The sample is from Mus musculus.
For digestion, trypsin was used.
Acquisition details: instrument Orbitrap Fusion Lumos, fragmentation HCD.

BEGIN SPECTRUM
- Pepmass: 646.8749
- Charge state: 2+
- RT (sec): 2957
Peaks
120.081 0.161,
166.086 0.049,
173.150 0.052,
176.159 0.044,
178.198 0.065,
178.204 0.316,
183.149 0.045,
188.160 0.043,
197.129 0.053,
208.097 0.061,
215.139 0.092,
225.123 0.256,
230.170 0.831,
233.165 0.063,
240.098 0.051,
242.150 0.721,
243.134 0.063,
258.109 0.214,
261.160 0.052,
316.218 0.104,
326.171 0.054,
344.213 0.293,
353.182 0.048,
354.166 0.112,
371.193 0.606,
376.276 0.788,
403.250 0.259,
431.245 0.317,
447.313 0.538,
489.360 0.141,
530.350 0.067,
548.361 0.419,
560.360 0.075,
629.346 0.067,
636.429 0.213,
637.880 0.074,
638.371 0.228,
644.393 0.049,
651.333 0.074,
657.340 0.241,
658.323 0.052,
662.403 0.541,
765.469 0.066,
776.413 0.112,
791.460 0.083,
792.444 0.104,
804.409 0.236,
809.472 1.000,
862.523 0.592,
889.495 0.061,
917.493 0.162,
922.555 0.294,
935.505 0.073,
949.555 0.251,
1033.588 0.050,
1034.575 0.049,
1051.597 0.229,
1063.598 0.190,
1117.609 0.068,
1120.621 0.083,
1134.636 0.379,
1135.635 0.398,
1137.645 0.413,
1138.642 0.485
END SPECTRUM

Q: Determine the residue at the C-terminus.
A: That is lysine (K).

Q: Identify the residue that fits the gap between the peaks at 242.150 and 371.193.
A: With a residue mass of 129.043, glutamate (E) matches the gap of 129.043.

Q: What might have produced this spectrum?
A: LQEIFNTAK[TMT6plex]
Probability: 0.99

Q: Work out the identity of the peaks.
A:
376.276	y1
447.313	y2
548.361	y3
662.403	y4
809.472	y5
922.555	y6
1051.597	y7
242.150	b2
371.193	b3
530.350	y3-18
644.393	y4-18
791.460	y5-18
792.444	y5-17
1033.588	y7-18
1034.575	y7-17
225.123	b2-17
353.182	b3-18
354.166	b3-17
215.139	EI-28 internal
233.165	IF-28 internal
240.098	QE-18 internal
243.134	EI internal
258.109	QE internal
261.160	IF internal
120.081	F immonium
230.170	whole tag

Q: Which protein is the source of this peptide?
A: Apolipoprotein B-100 (Apob, E9Q414), residues 426 to 434.

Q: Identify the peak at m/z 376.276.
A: Peak at m/z 376.276, assigned y1: the last residue (K), charge 1+.

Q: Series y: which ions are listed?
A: y1, y2, y3, y4, y5, y6 and y7.

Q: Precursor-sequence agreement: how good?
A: The theoretical value, m/z 646.8742, yields a relative error of +1.0 ppm.